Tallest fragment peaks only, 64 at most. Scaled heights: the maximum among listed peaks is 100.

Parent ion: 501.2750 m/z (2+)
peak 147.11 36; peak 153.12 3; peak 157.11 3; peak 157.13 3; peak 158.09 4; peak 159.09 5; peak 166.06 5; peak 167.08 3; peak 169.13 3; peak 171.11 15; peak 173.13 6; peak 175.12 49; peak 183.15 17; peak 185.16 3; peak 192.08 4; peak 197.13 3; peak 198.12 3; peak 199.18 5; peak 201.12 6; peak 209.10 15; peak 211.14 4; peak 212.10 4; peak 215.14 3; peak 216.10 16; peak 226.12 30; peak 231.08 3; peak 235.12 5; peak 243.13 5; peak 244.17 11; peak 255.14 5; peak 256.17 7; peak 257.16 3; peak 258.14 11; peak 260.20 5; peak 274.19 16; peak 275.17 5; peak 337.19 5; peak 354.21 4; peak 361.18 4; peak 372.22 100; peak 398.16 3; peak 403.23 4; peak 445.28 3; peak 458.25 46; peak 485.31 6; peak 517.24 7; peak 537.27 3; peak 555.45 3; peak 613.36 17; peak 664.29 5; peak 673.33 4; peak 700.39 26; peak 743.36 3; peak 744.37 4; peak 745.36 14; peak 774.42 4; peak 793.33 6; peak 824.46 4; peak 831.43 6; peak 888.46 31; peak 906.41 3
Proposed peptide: LGMSQIPQK (99%)
Chemical formula: C43H76N12O13S
Calculated monoisotopic mass: 1000.5376 Da
Explained intensity: 53%
Bond coverage: 8 of 8
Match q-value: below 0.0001
Taxon: Homo sapiens
Observed mass: 1000.535 Da
Order not shown by the fragments: none
Peaks accounted for:
* 147.11 = y1
* 275.17 = y2
* 372.22 = y3
* 485.31 = y4
* 613.36 = y5
* 700.39 = y6
* 831.43 = y7
* 888.46 = y8
* 171.11 = b2
* 517.24 = b5
* 257.16 = y2-H2O
* 258.14 = y2-NH3
* 354.21 = y3-H2O
* 183.15 = int. IP-CO
* 198.12 = int. PQ-CO
* 211.14 = int. IP
* 216.10 = int. SQ
* 226.12 = int. PQ

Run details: Sample origin: Homo sapiens. Tryptic digests of meningeal cells; about 3 µg peptides on an Ultimate 3000 RSLCnano with in-house C18 column and 140 min gradient, coupled to a Q Exactive HF; data-dependent top-16 acquisition, positive mode, HCD. Sample conditions: material: primary meningeal cells; extract: tryptic digest, total proteome. Peptides were produced with trypsin as the protease. MS used: Q Exactive HF.